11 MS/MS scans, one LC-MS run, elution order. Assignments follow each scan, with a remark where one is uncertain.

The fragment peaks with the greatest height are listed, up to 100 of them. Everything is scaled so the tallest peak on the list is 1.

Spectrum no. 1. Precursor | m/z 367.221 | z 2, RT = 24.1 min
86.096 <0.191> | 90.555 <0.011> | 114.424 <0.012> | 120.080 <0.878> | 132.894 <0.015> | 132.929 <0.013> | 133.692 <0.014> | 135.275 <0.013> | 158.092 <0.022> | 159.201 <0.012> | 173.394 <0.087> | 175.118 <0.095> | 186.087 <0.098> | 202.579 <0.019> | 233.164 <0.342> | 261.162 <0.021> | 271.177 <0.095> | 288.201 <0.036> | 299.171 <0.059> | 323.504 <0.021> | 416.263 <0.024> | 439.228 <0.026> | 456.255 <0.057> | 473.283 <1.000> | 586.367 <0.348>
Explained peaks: y(1) (175.118), y(2) (288.201), y(4) (416.263), y(5) (473.283), y(6) (586.367), b(2) (261.162), y(1)-NH3 (158.092), y(2)-NH3 (271.177), y(5)-NH3 (456.255), a(2) (233.164), int GGA (186.087), int LGGA (299.171), Imm-L/I (86.096), Imm-F (120.080)
Likeliest peptide: FLGGAIR
Confidence: 99%
Lower-ranked matches: none found
Bonds covered: 5 of 6
Peptide ends: one end was not made by the enzyme

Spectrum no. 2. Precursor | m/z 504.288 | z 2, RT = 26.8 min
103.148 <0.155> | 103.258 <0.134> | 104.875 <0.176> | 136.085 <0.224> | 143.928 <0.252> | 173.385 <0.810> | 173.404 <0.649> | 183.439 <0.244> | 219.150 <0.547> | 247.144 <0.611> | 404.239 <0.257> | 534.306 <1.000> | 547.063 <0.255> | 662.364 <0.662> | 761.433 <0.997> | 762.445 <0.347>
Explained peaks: y(4) (534.306), y(5) (662.364), y(6) (761.433), b(2) (247.144), a(2) (219.150)
Likeliest peptide: VFVQPYVR
Confidence: 80%
Lower-ranked matches: none found

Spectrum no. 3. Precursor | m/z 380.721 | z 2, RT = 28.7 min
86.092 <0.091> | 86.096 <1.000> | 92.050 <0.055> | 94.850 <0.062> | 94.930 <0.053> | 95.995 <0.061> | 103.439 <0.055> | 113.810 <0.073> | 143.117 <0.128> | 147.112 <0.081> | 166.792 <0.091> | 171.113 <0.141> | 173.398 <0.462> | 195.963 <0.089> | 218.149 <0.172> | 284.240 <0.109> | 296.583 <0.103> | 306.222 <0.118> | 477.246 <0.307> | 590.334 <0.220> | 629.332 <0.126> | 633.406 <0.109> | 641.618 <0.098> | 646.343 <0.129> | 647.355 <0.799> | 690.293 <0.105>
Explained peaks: y(1) (147.112), y(2) (218.149), y(4) (477.246), y(5) (590.334), y(6) (647.355), b(2) (171.113), a(2) (143.117), Imm-L/I (86.096)
Likeliest peptide: LGLGW[+15.9949]AK
Confidence: 75%
Lower-ranked matches: none found

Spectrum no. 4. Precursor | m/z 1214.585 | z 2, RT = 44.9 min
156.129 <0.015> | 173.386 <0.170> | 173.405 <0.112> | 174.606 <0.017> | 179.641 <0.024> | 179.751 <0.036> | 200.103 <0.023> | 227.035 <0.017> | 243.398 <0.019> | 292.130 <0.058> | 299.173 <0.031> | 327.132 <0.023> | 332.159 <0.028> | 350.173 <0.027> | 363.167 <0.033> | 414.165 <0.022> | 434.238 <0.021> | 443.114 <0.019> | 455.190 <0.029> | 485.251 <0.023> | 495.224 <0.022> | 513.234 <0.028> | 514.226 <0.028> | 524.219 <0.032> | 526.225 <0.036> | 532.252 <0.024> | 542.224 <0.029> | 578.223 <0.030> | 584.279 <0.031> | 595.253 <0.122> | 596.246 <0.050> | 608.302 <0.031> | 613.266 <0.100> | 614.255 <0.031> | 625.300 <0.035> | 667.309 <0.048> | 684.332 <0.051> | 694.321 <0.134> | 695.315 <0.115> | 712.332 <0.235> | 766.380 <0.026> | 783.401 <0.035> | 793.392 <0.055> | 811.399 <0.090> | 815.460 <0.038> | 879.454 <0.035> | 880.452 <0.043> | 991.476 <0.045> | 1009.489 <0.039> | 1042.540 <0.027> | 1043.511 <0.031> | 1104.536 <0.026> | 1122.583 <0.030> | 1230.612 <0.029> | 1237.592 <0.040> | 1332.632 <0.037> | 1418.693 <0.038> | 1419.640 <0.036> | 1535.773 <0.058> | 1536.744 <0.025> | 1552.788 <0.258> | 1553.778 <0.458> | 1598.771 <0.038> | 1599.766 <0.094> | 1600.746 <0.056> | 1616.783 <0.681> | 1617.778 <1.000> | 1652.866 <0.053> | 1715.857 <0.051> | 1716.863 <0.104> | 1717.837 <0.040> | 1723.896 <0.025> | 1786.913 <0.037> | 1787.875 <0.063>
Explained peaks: none made
Likeliest peptide: unassigned

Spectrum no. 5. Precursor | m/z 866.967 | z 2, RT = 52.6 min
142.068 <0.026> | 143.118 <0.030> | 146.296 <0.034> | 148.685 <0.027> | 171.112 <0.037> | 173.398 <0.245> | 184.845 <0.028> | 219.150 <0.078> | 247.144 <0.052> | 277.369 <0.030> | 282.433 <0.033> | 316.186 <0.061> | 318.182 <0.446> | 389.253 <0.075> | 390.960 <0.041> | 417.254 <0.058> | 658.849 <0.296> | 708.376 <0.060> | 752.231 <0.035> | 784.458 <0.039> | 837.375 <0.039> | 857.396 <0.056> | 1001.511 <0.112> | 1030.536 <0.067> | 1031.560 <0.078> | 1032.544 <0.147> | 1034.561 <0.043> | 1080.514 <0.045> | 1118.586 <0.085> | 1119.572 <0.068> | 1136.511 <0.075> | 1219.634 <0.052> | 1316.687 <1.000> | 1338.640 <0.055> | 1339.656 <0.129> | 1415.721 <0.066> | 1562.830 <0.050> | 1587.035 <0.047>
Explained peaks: y(3) (316.186), y(8) (784.458), y(10) (1034.561), y(12) (1219.634), y(13) (1316.687), y(13)^2 (658.849), y(14)^2 (708.376), y(15) (1562.830), b(2) (171.112), b(3) (318.182), b(4) (417.254), a(2) (143.118), a(4) (389.253), int VF-CO (219.150), int VF (247.144)
Likeliest peptide: AVFVPNASYSGPVKPSL
Confidence: 90%
Lower-ranked matches: none found
Bonds covered: 7 of 16
Peptide ends: one end was not made by the enzyme

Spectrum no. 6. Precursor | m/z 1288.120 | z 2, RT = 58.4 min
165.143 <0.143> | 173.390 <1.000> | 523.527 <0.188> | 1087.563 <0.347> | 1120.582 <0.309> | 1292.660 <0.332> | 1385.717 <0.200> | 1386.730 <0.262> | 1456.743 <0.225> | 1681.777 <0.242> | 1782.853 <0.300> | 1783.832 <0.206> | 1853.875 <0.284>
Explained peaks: y(11) (1120.582), y(13) (1292.660), y(16) (1681.777), y(17) (1782.853), y(18) (1853.875)
Likeliest peptide: YISGITSATEEMTAFQSAAAQ[+0.9840]AGIR
Confidence: 30%
Lower-ranked matches: YISGITSATEEMTAFQ[+0.9840]SAAAQAGIR (prob. 25%)
Too few site-determining ions to place the modification firmly.

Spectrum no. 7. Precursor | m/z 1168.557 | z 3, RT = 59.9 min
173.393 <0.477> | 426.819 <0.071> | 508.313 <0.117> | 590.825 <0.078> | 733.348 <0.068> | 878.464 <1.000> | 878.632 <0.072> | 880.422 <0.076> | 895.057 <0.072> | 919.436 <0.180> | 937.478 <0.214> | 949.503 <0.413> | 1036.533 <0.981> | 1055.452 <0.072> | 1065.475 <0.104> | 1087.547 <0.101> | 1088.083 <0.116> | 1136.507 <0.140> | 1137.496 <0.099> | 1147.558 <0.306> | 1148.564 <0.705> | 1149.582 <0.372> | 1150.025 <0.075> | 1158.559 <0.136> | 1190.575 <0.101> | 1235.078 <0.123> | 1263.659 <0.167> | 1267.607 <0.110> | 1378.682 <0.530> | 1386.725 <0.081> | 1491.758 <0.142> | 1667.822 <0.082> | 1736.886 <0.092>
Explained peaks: y(4) (508.313), y(8) (878.464), y(9) (949.503), y(10) (1036.533), y(12) (1263.659), y(13) (1378.682), y(14) (1491.758), y(16) (1736.886), b(12) (1267.607), b(10)-H2O (1065.475), b(11)-H2O (1136.507), b(11)-NH3 (1137.496)
Likeliest peptide: YFSNANSLN[+0.9840]AALQSGQ[+0.9840]VNMIDNLSAPSDATLFK
Confidence: 10%
Lower-ranked matches: YFSNAN[+0.9840]SLNAALQSGQ[+0.9840]VNMIDNLSAPSDATLFK (prob. 10%); YFSNANSLN[+0.9840]AALQ[+0.9840]SGQVNMIDNLSAPSDATLFK (prob. 10%); YFSNAN[+0.9840]SLNAALQ[+0.9840]SGQVNMIDNLSAPSDATLFK (prob. 10%)
Too few site-determining ions to place the modification firmly.

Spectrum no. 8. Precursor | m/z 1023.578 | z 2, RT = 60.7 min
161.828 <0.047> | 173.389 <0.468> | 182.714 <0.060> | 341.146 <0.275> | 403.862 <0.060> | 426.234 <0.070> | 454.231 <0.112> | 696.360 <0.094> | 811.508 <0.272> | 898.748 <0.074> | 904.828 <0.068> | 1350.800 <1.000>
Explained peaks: y(7) (811.508), y(12) (1350.800), b(6) (696.360), int PDQ (341.146), int PDQI (454.231)
Likeliest peptide: IEPDQIPTLIDPVILDVR
Confidence: 60%
Lower-ranked matches: none found

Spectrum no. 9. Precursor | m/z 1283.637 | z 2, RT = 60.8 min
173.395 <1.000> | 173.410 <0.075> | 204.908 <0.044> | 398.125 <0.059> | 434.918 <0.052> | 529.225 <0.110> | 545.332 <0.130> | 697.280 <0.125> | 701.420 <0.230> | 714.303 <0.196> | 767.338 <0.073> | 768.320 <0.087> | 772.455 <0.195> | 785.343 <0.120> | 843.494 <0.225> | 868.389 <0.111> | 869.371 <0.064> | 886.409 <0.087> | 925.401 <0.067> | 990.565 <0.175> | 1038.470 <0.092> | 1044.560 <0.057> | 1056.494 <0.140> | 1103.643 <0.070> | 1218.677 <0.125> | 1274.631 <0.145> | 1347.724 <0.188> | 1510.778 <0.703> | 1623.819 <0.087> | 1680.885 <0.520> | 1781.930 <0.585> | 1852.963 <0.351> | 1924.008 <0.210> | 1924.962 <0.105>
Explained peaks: y(5) (545.332), y(7) (701.420), y(8) (772.455), y(9) (843.494), y(10) (990.565), y(11) (1103.643), y(12) (1218.677), y(13) (1347.724), y(14) (1510.778), y(16) (1680.885), y(17) (1781.930), y(18) (1852.963), y(19) (1924.008), b(6) (529.225), b(8) (714.303), b(9) (785.343), b(12) (1056.494), b(8)-NH3 (697.280), b(9)-H2O (767.338), b(9)-NH3 (768.320), b(10)-NH3 (869.371), b(11)-H2O (925.401), precursor-H2O^2 (1274.631)
Likeliest peptide: N[+0.9840]GADGLNAATGIYEDLFAAGVIDAVK
Confidence: 95%
Lower-ranked matches: none found
Bonds covered: 14 of 25

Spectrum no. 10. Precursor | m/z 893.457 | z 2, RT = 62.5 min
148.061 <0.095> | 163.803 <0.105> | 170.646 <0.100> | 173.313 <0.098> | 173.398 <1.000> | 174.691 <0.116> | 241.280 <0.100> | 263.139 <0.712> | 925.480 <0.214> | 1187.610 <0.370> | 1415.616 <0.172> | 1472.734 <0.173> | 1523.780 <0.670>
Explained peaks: y(2) (263.139), y(10) (1187.610), y(13) (1472.734), b(14) (1523.780)
Likeliest peptide: EAIDAVIDLEHFGLPF
Confidence: 60%
Lower-ranked matches: none found

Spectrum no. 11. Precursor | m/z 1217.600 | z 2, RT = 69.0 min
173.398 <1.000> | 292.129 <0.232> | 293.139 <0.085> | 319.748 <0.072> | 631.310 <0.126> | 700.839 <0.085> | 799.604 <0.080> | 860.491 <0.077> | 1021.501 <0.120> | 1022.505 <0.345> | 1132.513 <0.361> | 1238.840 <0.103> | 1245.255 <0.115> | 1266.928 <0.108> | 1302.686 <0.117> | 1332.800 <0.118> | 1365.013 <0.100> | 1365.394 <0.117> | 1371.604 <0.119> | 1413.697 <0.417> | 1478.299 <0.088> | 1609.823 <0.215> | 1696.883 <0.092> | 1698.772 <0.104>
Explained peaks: y(11) (1132.513), y(14) (1413.697), y(16) (1609.823), y(17) (1696.883), y(20)^2 (1022.505), b(3) (292.129), b(10) (1021.501), b(13) (1302.686), int PSYSPV (631.310)
Likeliest peptide: GYAVPSYSPVPLAPANPFADAN[+0.9840]SK
Confidence: 40%
Lower-ranked matches: GYAVPSYSPVPLAPAN[+0.9840]PFADANSK (prob. 35%)
Too few site-determining ions to place the modification firmly.

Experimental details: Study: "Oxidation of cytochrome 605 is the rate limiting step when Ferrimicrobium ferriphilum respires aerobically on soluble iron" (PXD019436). Organism: Ferrimicrobium acidiphilum DSM 19497. Experimental condition: run type: fraction series; strain: DSM 19497; material: cells; fraction: basic reverse phase fraction 12. The proteins underwent trypsin digestion. Acquired on Orbitrap Fusion with HCD.